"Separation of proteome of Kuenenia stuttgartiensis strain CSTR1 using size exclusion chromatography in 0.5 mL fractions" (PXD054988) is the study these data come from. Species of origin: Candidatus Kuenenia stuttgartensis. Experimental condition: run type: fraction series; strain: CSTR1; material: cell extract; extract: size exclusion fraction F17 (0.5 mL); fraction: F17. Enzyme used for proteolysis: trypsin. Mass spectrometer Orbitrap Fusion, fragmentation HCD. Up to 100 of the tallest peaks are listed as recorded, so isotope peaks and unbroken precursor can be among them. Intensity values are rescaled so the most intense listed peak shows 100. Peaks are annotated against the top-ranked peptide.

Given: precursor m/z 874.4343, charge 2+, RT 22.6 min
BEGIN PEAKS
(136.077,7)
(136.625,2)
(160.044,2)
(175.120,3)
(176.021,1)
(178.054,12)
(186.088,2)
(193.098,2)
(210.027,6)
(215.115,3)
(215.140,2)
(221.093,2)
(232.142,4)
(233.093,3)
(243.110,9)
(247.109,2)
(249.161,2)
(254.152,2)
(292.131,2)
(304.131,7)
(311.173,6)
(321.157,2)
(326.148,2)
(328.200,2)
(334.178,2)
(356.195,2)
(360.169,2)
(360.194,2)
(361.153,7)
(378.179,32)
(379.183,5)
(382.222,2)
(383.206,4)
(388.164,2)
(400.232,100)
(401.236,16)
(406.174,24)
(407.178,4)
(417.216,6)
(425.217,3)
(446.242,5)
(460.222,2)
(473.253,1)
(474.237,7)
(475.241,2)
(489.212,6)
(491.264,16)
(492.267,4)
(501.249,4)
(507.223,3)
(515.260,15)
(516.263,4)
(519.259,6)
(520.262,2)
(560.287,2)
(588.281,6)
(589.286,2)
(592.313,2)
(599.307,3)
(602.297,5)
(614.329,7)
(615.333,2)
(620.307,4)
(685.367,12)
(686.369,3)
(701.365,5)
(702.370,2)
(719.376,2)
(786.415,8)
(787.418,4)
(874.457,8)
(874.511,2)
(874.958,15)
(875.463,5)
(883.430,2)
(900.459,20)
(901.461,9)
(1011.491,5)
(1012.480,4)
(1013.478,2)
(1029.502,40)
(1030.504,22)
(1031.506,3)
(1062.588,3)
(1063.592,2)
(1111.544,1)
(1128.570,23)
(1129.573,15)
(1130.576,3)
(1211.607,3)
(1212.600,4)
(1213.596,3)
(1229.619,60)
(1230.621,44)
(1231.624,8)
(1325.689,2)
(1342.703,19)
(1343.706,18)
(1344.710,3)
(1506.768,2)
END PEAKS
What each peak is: {"136.077": "Imm-Y", "175.120": "y1", "186.088": "b3", "193.098": "internal GY-28", "215.115": "y2-17", "215.140": "internal IT", "221.093": "internal GY", "232.142": "y2", "243.110": "b4", "292.131": "internal AGY", "334.178": "internal GYI", "378.179": "a5", "379.183": "a5 13C", "382.222": "y4-18", "383.206": "y4-17", "388.164": "b5-18", "400.232": "y4", "401.236": "y4 13C", "406.174": "b5", "407.178": "b5 13C", "491.264": "a6", "492.267": "a6 13C", "501.249": "b6-18", "515.260": "y5", "516.263": "y5 13C", "519.259": "b6", "520.262": "b6 13C", "592.313": "a7", "602.297": "b7-18", "614.329": "y6", "615.333": "y6 13C", "620.307": "b7", "685.367": "y7", "686.369": "y7 13C", "701.365": "b8-18", "702.370": "b8-18 13C", "719.376": "b8", "786.415": "y8", "787.418": "y8 13C", "883.430": "y9-17", "900.459": "y9", "901.461": "y9 13C", "1011.491": "y10-18", "1012.480": "y10-17", "1013.478": "y10-17 13C", "1029.502": "y10", "1030.504": "y10 13C", "1031.506": "y10 13C2", "1111.544": "y11-17", "1128.570": "y11", "1129.573": "y11 13C", "1130.576": "y11 13C2", "1211.607": "y12-18", "1212.600": "y12-17", "1213.596": "y12-17 13C", "1229.619": "y12", "1230.621": "y12 13C", "1231.624": "y12 13C2", "1342.703": "y13", "1343.706": "y13 13C", "1344.710": "y13 13C2"}
Possible identities:
  GGAGYITVENTAVDPAGR: near certain, 99%
Modifications: none; Error: +0.2 ppm; Bonds covered: 14 of 17; Order taken from the database: G1-A3, P15-A16